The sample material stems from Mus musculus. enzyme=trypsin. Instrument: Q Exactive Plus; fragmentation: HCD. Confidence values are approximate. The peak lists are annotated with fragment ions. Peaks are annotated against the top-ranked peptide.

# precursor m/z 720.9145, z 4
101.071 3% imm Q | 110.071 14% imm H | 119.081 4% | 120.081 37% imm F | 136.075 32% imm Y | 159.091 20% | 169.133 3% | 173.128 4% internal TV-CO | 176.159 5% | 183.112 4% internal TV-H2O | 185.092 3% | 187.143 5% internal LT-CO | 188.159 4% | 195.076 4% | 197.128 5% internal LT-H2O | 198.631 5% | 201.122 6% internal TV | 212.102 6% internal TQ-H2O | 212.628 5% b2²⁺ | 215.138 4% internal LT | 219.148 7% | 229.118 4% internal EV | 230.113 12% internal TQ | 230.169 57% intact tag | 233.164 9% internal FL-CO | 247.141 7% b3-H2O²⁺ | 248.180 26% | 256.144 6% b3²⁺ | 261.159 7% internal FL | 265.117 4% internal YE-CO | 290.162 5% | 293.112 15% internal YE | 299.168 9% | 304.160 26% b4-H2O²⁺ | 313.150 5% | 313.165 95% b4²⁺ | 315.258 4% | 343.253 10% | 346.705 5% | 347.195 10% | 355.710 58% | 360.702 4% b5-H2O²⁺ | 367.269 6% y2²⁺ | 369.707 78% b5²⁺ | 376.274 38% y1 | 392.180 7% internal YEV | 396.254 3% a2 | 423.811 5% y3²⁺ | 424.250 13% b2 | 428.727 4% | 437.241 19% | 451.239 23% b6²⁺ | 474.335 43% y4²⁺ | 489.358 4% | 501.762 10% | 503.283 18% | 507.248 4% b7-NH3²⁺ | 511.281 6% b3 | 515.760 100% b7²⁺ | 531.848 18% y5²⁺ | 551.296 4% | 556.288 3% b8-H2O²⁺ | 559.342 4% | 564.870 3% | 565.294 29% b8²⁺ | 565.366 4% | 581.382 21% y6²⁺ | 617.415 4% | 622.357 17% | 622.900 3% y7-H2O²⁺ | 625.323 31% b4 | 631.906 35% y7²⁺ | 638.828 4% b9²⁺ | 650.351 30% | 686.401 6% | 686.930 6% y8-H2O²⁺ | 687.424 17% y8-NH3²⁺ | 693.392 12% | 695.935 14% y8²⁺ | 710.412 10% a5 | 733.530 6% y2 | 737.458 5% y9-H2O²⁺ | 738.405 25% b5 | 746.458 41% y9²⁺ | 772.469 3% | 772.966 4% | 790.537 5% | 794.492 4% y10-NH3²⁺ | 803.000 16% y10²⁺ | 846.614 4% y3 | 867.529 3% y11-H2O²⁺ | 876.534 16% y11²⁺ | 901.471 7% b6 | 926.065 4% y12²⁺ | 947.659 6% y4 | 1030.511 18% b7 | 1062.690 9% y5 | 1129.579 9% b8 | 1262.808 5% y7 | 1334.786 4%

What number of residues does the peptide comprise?
The peptide is 19 residues long.

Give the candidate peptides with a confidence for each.
[+229.1629]-GHSNIYEVFLTQTVDTLK[+229.1629]K[+229.1629] (confidence 99%)

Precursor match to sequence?
Expected m/z 720.9164; deviation -2.6 ppm.

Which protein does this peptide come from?
Ubiquitin-like protein ISG15 (Isg15, Q64339), residues 89 to 107.

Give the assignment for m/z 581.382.
m/z 581.382 is y6²⁺: the last 6 residues (VDTLKK), charge 2+.